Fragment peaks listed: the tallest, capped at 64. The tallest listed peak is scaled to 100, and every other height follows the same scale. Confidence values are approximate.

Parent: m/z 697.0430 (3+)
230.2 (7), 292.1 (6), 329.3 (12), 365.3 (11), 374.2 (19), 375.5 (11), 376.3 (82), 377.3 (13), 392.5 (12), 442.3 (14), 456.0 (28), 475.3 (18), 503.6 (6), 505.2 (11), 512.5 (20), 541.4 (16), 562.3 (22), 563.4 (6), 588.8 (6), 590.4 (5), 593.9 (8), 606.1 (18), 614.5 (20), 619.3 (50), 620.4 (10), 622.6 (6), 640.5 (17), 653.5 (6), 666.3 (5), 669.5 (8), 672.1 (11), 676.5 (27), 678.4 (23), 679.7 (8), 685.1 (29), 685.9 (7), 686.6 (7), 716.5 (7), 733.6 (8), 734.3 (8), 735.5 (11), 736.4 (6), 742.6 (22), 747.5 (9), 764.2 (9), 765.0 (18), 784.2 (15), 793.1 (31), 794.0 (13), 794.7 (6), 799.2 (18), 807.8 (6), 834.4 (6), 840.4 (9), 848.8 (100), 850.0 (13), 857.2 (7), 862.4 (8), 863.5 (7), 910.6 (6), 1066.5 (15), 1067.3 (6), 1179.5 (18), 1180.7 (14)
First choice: EYVLTQQGFIYQGSVK[+229.1629]
Confidence: firm
Next best: none
Chemical formula: C94[13C]4H150N21[15N]O28
Precursor mass error: -1.1 ppm
Backbone bonds with an ion: 11 of 15
Taxon: Mus musculus
Precursor neutral mass: 2088.107 Da
Residues whose order the peaks leave open: E1-L4, G8-F9
Peak assignments: y1+ 376.3, y2+ 475.3, y3+ 562.3, y4+ 619.3, y5+ 747.5, y6+ 910.6, y6++ 456.0, y7++ 512.5, y9++ 614.5, y10++ 678.4, y11++ 742.6, y12++ 793.1, b4+ 505.2, b6+ 734.3, b7+ 862.4, b9+ 1066.5, b10+ 1179.5, b10++ 590.4, b11++ 672.1, b13++ 764.2, b14++ 807.8, y10-H2O++ 669.5, a7+ 834.4, y5++ or b3-H2O+ 374.2, y1+ isotope 377.3, y3+ isotope 563.4, y4+ isotope 620.4, b9+ isotope 1067.3, b10+ isotope 1180.7

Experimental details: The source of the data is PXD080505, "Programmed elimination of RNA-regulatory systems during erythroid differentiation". Species listed for the study: Homo sapiens and Mus musculus. The study asks how the CTLH (GID) ubiquitin ligase complex, directed by YPEL5, eliminates RNA-regulatory proteins during late erythropoiesis. These runs are the 12 basic reversed-phase fractions of one TMT-multiplexed proteomics experiment on sorted blood reticulocytes, apparently comparing mice deficient in UBE2H or MAEA (CTLH pathway components) with controls. Digestion of the proteins employed trypsin. Dissociation method: CID. The fragment scans are low resolution (about ±0.5 m/z).